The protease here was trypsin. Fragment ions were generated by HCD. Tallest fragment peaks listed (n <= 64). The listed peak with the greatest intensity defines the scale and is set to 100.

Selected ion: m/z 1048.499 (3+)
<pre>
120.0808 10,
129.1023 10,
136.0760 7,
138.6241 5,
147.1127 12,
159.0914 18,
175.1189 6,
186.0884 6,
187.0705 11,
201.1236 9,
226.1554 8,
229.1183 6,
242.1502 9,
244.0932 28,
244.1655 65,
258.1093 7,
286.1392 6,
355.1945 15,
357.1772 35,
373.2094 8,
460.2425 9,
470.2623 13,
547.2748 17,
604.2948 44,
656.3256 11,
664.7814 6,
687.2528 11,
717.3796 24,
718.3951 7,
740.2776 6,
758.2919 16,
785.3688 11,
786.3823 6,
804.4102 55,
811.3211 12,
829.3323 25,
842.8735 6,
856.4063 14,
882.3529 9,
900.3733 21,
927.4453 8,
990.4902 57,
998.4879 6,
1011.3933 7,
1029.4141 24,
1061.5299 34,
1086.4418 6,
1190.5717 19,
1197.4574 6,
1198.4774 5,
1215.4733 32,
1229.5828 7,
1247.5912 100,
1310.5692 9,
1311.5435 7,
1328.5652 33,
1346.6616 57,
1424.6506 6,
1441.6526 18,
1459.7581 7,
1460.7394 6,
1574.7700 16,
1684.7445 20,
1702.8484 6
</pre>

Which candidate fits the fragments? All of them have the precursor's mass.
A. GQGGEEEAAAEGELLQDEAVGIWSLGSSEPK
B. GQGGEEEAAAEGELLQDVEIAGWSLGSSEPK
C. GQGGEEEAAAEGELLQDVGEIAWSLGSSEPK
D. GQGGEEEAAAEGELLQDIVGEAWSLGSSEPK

D.

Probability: 99%
Peak labels: 1247.59 (y12); 244.17 (y2); 1346.66 (y13); 990.49 (y9); 804.41 (y8); 604.29 (y6); 357.18 (LQD internal); 1061.53 (y10); 1328.57 (b14); 1215.47 (b13); 244.09 (QD internal); 829.33 (b9); 1029.41 (b11); 717.38 (y7); 900.37 (b10); 1684.74 (b17); 1190.57 (y11); 159.09 (imm(W)); 1441.65 (b15); 547.27 (y5); 1574.77 (y15); 758.29 (b8); 355.19 (y3-H2O); 470.26 (LLQD internal); 811.32 (b9-H2O); 147.11 (y1); 187.07 (GE internal); 687.25 (b7); 129.10 (y1-H2O); 460.24 (y4); 201.12 (SL internal); 1310.57 (b14-H2O); 242.15 (LQ internal); 882.35 (b10-H2O); 373.21 (y3); 226.16 (y2-H2O); 258.11 (AEG internal); 1229.58 (y12-H2O); 1459.76 (y14); 1011.39 (b11-H2O); 1311.54 (b14-NH3); 1086.44 (b12); 229.12 (DI internal); 1197.46 (b13-H2O); 740.28 (b8-H2O); 1702.85 (y16); 186.09 (b2); 286.14 (VGE internal)